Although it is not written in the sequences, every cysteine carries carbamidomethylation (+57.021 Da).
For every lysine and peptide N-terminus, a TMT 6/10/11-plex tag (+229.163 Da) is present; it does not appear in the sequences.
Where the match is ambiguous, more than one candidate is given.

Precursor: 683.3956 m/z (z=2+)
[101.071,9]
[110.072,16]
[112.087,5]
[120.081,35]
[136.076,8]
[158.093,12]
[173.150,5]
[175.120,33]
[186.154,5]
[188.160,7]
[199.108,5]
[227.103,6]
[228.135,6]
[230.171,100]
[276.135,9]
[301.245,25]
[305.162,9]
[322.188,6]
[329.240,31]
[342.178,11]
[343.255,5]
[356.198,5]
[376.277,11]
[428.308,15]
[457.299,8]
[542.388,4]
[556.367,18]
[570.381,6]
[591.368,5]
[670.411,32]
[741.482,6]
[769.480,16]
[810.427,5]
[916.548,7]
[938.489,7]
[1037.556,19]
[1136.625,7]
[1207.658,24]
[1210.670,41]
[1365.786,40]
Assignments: tag ion (230.171), precursor (1365.786), imm. F (120.081), y1 (175.120), b4 (670.411), b1 (329.240), a1 (301.245), y8 (1037.556), b3 (556.367), b5 (769.480), b2 (428.308), y1-NH3 (158.093), internal VQN (342.178), y2-NH3 (305.162), imm. Q (101.071), internal FQ (276.135), y7 (938.489), b6 (916.548), internal VQ (228.135), a5 (741.482), y2 (322.188), imm. R-NH3 (112.087), y6 (810.427)
Proposed peptides:
- VVQNVFQFR: confident
Modifications: only the fixed ones | Molecular formula: C61[13C]4H101N16[15N]O15 | Calculated monoisotopic mass: 1364.7768 Da | Error: -0.1 ppm | Share of listed intensity explained: 73% | Organism: Homo sapiens | Order taken from the database: none

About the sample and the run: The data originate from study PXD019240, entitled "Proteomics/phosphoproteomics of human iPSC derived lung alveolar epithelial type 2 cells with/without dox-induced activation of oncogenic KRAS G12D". The origin of the sample is Homo sapiens. The sample: strain: iPSC line with NKX2-1 GFP and SFTPC tdTomato reporters; material: iPSC-derived alveolar epithelial type 2 cells; genotype: doxycycline-inducible KRAS G12D in AAVS1; extract: whole proteome; tmt mix: doxycycline vs vehicle. Proteins were digested with trypsin. Spectrometer: Q Exactive HF-X. The software merged each recognised isotope cluster into one peak at charge 1.